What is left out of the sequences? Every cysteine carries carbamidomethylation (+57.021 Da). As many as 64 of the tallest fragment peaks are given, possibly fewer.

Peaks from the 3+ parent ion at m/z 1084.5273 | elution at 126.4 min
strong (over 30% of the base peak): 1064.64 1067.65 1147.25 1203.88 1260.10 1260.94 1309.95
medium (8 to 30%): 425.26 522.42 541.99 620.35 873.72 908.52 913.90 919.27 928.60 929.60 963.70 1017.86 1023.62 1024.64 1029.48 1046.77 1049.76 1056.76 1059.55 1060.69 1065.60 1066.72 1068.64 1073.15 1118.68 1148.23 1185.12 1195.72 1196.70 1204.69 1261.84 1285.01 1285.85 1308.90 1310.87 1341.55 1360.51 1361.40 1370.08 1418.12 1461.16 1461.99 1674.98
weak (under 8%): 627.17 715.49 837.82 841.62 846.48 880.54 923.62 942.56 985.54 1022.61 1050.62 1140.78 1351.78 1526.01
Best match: not identified

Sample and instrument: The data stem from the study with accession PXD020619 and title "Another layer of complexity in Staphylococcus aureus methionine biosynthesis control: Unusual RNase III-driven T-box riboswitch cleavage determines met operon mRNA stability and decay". Sample: Staphylococcus aureus subsp. aureus str. Newman. Sample conditions: strain: Newman; material: cells; medium: chemically defined medium without methionine; treatment: methionine addition after methionine deprivation; dose: 10 mM methionine; time: 240 min after methionine addition; method: Orbitrap Elite, label-free. Proteolysis was carried out with trypsin. Fragmentation = CID. Fragment tolerance: 0.5 m/z.